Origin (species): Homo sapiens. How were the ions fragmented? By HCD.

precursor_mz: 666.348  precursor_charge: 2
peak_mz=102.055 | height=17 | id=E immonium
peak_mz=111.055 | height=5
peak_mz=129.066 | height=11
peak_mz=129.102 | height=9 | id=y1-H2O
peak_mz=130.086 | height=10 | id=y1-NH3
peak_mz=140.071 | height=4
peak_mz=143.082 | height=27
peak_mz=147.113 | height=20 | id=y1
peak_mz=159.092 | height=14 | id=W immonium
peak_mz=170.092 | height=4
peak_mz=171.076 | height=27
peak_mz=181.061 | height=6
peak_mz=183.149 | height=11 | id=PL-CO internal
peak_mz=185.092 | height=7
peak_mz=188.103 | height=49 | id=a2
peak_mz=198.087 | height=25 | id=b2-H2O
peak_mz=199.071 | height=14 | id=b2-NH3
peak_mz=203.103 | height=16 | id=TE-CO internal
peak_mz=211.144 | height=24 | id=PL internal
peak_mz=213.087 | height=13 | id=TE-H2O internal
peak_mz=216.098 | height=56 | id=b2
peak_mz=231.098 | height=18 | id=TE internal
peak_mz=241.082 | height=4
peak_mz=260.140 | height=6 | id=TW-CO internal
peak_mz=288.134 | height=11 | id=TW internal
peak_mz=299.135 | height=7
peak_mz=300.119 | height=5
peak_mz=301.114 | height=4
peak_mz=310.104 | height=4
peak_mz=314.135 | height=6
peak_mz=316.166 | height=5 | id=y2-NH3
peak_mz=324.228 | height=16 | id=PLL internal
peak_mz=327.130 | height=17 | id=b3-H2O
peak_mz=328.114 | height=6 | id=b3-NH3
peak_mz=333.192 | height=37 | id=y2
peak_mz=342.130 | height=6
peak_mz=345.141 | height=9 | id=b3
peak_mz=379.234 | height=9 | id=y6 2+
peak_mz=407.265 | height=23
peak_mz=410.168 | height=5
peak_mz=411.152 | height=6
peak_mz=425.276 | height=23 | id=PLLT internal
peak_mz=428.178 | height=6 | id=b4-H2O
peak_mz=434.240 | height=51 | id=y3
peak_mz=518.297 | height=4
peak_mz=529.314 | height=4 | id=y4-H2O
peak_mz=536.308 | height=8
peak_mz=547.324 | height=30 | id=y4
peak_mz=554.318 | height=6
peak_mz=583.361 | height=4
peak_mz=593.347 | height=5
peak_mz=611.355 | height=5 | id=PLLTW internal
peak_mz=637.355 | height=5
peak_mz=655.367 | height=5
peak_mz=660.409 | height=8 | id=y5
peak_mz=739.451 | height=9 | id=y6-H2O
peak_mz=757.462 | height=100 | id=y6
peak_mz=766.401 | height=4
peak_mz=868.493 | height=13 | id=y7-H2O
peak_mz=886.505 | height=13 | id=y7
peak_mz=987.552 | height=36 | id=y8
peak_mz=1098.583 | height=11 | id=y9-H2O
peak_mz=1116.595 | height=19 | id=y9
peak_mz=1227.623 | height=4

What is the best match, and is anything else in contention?
NTETEPLLTWK
How sure: very high, 99%